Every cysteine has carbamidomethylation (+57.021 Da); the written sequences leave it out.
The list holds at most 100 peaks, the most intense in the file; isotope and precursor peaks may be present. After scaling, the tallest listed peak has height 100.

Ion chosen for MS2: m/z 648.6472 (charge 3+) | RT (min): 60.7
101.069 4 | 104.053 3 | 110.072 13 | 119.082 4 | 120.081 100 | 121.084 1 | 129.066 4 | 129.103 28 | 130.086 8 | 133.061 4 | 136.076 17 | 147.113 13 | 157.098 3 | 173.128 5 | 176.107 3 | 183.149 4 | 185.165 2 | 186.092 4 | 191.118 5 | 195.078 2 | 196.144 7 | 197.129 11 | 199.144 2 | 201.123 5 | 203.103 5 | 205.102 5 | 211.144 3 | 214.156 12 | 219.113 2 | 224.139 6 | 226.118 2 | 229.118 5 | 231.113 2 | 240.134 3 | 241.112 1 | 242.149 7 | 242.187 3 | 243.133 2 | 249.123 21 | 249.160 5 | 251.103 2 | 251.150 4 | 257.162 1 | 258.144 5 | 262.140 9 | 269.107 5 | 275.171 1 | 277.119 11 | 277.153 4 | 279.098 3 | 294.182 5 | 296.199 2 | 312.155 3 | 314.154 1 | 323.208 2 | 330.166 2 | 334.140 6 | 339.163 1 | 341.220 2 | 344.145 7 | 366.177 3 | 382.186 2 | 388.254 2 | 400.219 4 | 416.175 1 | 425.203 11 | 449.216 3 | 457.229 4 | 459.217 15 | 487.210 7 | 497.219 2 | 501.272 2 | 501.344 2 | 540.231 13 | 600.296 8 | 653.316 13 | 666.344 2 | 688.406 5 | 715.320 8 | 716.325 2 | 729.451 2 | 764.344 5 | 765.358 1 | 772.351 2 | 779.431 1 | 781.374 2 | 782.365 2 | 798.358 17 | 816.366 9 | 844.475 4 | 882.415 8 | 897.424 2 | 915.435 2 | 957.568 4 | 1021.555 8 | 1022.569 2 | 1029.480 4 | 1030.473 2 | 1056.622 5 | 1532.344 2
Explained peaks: [(147.113, "y1"), (262.140, "y2"), (425.203, "y3"), (540.231, "y4"), (653.316, "y5"), (781.374, "y6"), (882.415, "y7"), (1029.480, "y8"), (219.113, "b2"), (487.210, "b4"), (600.296, "b5"), (715.320, "b6"), (816.366, "b7"), (915.435, "b8"), (129.103, "y1-H2O"), (130.086, "y1-NH3"), (764.344, "y6-NH3"), (382.186, "y6-H2O(2+)"), (798.358, "b7-H2O"), (897.424, "b8-H2O"), (449.216, "b8-H2O(2+)"), (191.118, "a2"), (459.217, "a4"), (173.128, "internal TV-CO"), (201.123, "internal TV"), (214.156, "internal QI-CO"), (229.118, "internal LD"), (231.113, "internal FT-H2O"), (241.112, "internal MH-CO"), (242.149, "internal QI"), (249.123, "internal FT"), (251.103, "internal DY-CO"), (251.150, "internal HL"), (269.107, "internal MH"), (279.098, "internal DY"), (312.155, "internal LDT-H2O"), (330.166, "internal LDT"), (366.177, "internal HLD"), (416.175, "internal FMH"), (497.219, "internal MHLD"), (101.069, "imm(Q)"), (104.053, "imm(M)"), (110.072, "imm(H)"), (120.081, "imm(F)"), (136.076, "imm(Y)"), (121.084, "imm(F) M+1"), (716.325, "b6 M+1")]
Match: AFMHLDTVFTQIDYDK, 0.99
PTMs: none
Calculated monoisotopic mass: 1942.9135 Da
Precursor mass error: +3.2 ppm
Explained intensity: 69%
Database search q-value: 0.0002
Order not fixed by the main ion series: A1-F2, M3-H4

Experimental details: Experimental condition: organism: Treponema pedis; material: cell pellet. Proteolysis was carried out with trypsin. Instrument used: Q Exactive.